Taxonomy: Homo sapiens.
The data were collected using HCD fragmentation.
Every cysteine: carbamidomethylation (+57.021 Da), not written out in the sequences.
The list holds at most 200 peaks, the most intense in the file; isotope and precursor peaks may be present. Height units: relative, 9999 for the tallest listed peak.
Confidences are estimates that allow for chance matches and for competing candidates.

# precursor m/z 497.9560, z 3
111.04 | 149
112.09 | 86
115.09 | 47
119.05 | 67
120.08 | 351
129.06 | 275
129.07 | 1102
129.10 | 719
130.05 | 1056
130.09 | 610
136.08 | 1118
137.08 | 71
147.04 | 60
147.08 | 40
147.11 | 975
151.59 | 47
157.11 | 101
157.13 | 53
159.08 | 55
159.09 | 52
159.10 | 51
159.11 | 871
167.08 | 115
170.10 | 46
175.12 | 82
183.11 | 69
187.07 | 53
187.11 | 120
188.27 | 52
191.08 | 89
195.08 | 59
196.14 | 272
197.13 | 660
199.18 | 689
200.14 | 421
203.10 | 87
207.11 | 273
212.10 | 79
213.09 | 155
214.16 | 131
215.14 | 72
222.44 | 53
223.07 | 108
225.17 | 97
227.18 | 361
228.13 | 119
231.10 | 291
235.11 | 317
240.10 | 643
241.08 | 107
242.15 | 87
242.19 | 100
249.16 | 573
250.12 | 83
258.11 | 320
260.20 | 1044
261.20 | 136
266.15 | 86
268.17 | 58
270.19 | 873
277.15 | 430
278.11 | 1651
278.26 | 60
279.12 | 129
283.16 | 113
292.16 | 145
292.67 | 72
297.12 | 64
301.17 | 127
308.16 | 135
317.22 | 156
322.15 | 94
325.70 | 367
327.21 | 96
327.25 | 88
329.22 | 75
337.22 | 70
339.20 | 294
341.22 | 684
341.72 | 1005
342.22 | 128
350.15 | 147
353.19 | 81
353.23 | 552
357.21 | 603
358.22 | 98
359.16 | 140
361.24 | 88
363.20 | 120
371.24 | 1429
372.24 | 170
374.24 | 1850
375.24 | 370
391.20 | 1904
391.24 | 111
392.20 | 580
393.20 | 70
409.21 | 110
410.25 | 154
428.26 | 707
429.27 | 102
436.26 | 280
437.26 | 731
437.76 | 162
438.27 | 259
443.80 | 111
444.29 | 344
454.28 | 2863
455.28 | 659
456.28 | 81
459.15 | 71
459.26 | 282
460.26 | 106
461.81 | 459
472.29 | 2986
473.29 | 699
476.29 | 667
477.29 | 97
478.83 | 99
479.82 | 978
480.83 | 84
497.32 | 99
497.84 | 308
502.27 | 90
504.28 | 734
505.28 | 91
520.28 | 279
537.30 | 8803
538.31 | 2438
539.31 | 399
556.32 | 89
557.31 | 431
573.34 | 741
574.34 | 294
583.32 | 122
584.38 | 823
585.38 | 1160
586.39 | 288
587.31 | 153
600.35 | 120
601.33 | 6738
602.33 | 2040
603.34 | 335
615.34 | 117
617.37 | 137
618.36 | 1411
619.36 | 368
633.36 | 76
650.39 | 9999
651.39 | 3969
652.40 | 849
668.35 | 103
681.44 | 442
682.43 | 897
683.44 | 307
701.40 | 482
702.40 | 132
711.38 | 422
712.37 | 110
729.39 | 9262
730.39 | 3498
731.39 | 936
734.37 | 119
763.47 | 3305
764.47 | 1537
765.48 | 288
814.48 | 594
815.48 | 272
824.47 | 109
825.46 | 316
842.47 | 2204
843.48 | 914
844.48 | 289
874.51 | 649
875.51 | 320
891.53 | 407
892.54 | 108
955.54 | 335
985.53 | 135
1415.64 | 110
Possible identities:
1) RLTTEQILYNIK (confidence 0.99)
Mods: none; Molecular formula: C67H114N18O20; Monoisotopic mass: 1490.8457 Da; Protein: Akirin-2 (AKIRIN2, Q53H80); Position in protein: 75-86; Taxon: Homo sapiens; Measured neutral mass: 1490.846 Da; Residues the ladder does not order: R1-L2
Peak identities: [(112.09, "R-NH3 immonium"), (129.10, "y1-H2O"), (130.09, "y1-NH3"), (136.08, "Y immonium"), (137.08, "Y immonium iso1"), (147.11, "y1"), (197.13, "int. LT-H2O"), (199.18, "int. IL-CO"), (203.10, "int. TT"), (213.09, "int. TE-H2O"), (214.16, "int. QI-CO"), (215.14, "int. LT"), (227.18, "int. IL"), (228.13, "b4-NH3++"), (231.10, "int. TE"), (240.10, "int. EQ-H2O"), (242.15, "int. QI"), (242.19, "y2-H2O"), (249.16, "int. LY-CO"), (250.12, "int. YN-CO"), (258.11, "int. EQ"), (260.20, "y2"), (261.20, "y2 iso1"), (270.19, "b2"), (277.15, "int. LY"), (278.11, "int. YN"), (279.12, "int. YN iso1"), (292.16, "b5-H2O++"), (292.67, "b5-H2O++ iso1"), (301.17, "b5++"), (325.70, "y5++"), (353.23, "b3-H2O"), (357.21, "y3-NH3"), (358.22, "y3-NH3 iso1"), (359.16, "int. TEQ"), (371.24, "b3"), (372.24, "b3 iso1"), (374.24, "y3"), (375.24, "y3 iso1"), (391.20, "int. LYN"), (392.20, "int. LYN iso1"), (393.20, "int. LYN iso2"), (444.29, "a4"), (454.28, "b4-H2O"), (455.28, "b4-H2O iso1"), (456.28, "b4-H2O iso2"), (472.29, "b4"), (473.29, "b4 iso1"), (502.27, "y8-NH3++"), (504.28, "int. ILYN"), (505.28, "int. ILYN iso1"), (520.28, "y4-NH3"), (537.30, "y4"), (538.31, "y4 iso1"), (539.31, "y4 iso2"), (573.34, "a5"), (574.34, "a5 iso1"), (583.32, "b5-H2O"), (601.33, "b5"), (602.33, "b5 iso1"), (603.34, "b5 iso2"), (633.36, "y5-NH3"), (650.39, "y5"), (651.39, "y5 iso1"), (652.40, "y5 iso2"), (701.40, "a6"), (702.40, "a6 iso1"), (711.38, "b6-H2O"), (712.37, "b6-NH3"), (729.39, "b6"), (730.39, "b6 iso1"), (731.39, "b6 iso2"), (763.47, "y6"), (764.47, "y6 iso1"), (765.48, "y6 iso2"), (814.48, "a7"), (815.48, "a7 iso1"), (842.47, "b7"), (843.48, "b7 iso1"), (844.48, "b7 iso2"), (874.51, "y7-NH3"), (875.51, "y7-NH3 iso1"), (891.53, "y7"), (892.54, "y7 iso1")]